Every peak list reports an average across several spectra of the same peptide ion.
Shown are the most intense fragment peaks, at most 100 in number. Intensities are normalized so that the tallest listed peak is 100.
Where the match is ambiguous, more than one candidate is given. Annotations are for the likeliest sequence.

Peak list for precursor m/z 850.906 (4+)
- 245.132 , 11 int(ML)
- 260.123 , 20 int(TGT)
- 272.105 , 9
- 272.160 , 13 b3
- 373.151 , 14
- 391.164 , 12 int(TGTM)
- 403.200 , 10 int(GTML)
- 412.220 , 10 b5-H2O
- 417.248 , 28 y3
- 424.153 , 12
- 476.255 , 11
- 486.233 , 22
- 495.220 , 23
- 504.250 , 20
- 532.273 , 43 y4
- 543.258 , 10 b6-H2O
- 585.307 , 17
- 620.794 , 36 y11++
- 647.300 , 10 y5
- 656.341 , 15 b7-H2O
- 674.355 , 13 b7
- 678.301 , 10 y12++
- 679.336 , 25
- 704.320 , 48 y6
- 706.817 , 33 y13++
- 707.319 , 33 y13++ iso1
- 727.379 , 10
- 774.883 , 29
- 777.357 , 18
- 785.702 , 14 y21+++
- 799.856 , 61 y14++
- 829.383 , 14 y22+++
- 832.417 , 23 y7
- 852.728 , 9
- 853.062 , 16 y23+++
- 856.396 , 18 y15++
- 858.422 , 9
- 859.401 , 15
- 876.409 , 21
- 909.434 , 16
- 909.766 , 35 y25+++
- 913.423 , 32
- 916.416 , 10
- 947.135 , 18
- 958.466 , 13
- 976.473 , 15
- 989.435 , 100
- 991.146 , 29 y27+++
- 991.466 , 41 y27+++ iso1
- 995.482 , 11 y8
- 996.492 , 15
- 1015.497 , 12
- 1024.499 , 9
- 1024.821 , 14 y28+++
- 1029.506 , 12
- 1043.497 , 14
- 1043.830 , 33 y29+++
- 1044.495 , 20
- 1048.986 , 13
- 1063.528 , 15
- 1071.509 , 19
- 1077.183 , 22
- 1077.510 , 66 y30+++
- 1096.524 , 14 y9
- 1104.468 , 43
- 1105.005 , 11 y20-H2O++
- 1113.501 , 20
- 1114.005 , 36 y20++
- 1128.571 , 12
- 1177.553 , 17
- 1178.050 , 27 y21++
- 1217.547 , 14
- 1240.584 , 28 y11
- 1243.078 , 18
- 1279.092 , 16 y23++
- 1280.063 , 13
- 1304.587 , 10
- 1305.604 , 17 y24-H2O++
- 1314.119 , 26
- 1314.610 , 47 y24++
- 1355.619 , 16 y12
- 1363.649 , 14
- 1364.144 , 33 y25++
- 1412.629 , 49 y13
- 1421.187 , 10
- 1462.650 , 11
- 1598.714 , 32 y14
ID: AVTGTMLVAAMKEDGVN(deam)IWGDGSTYKGN(deam)DIER
How sure: confident, 99%
Could also be: none
Modifications: deamidation on N17 and deamidation on N28
Calculated mass: 3399.5963 Da
Explained intensity: 56%
Bond coverage: 22 of 31
Protein: Argininosuccinate synthase (argG, P0A6E4)
Taxon: Escherichia coli

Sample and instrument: Source species: Escherichia coli. MS/MS fragmentation: HCD.